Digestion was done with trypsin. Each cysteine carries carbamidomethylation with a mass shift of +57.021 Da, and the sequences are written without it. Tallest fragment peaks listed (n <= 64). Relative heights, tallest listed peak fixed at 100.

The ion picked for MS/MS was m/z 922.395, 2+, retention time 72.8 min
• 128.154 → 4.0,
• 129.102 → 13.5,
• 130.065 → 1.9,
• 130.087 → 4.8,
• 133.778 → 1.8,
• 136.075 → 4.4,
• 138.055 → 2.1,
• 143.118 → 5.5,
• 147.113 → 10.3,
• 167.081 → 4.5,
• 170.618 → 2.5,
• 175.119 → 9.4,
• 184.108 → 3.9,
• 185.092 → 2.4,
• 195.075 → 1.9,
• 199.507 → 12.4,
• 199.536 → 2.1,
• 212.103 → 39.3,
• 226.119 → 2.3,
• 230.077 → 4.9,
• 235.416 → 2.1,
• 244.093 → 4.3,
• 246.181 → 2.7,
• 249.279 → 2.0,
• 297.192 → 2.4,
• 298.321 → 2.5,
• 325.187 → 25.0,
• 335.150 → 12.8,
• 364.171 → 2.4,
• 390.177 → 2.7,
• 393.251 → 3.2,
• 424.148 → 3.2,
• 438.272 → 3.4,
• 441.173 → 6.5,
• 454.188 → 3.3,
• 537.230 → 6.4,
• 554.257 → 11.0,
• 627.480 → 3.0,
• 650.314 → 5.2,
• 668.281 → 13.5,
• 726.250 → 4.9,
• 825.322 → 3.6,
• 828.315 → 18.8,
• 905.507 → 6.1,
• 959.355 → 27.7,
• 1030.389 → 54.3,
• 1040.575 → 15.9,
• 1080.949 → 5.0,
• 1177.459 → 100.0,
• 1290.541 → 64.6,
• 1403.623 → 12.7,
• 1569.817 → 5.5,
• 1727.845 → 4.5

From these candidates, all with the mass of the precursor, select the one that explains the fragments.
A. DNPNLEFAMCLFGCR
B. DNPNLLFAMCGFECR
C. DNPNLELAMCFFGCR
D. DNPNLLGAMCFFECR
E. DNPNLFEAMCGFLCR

B fits best. Matching the b and y ions to the spectrum gives 7 for A, 12 for B, 7 for C, 8 for D and 7 for E.

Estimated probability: 0.90
Peak annotations: 175.119 is y1 | 184.108 is NP-CO internal | 212.103 is NP internal | 230.077 is b2 | 325.187 is PNL internal | 335.150 is y2 | 424.148 is b4-NH3 | 438.272 is PNLL internal | 441.173 is b4 | 537.230 is b5-NH3 | 554.257 is b5 | 650.314 is b6-NH3 | 668.281 is y5 | 828.315 is y6 | 959.355 is y7 | 1030.389 is y8 | 1177.459 is y9 | 1290.541 is y10 | 1403.623 is y11